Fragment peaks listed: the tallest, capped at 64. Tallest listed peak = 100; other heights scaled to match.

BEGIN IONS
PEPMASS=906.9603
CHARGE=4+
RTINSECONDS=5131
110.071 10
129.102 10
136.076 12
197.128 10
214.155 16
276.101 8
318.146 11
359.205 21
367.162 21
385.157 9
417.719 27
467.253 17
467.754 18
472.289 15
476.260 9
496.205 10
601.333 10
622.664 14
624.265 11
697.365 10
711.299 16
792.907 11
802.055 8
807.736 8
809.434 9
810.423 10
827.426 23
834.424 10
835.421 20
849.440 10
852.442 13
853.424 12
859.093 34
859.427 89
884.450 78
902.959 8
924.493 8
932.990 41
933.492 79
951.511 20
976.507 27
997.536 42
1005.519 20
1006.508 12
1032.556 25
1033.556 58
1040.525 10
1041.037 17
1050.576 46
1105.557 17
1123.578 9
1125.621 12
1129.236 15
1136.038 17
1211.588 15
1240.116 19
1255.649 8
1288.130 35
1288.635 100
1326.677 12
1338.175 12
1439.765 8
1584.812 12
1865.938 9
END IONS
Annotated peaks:
* 1288.64 = y24++ isotope
* 859.43 = y24+++ isotope
* 933.49 = y17++ isotope
* 884.45 = y8
* 1033.56 = b9-NH3
* 1050.58 = b9
* 997.54 = y9
* 932.99 = y17++
* 1288.13 = y24++
* 859.09 = y24+++
* 417.72 = b7-H2O++
* 976.51 = y18++
* 827.43 = y7
* 367.16 = int. PGPD
* 359.21 = y3
* 951.51 = b8
* 835.42 = b7-NH3
* 467.75 = b8-H2O++ isotope
* 467.25 = b8-H2O++
* 214.16 = a2
* 472.29 = y4
* 852.44 = b7
* 1125.62 = y10
* 624.27 = int. PGPDEQ
* 197.13 = int. VP
* 834.42 = b7-H2O
* 496.21 = int. PGPDE
* 601.33 = y5
* 110.07 = Imm-H
* 1040.53 = y19++
* 476.26 = b8++
* 385.16 = b3-NH3
* 807.74 = y22+++
Best match: QLC(cam)LSLHVVPGPDEQSPALAEEEKLGPEEIPSR
Reliability: high
Not ruled out: none in contention
Formula: C157H254N42O54S
Intensity explained: 71%
Bonds covered: 14 of 32
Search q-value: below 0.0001
Residues the ladder does not order: Q1-H7, P10-G11, P12-E14, P17-E23, P27-E28, P31-R33

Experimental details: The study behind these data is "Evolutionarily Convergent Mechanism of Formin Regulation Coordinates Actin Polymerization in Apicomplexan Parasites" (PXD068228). The sample analysed here came from Toxoplasma gondii ME49. Conditions of this sample: strain: ME49; extract: in-gel tryptic digest. The proteins underwent trypsin digestion. The data come from Orbitrap Eclipse.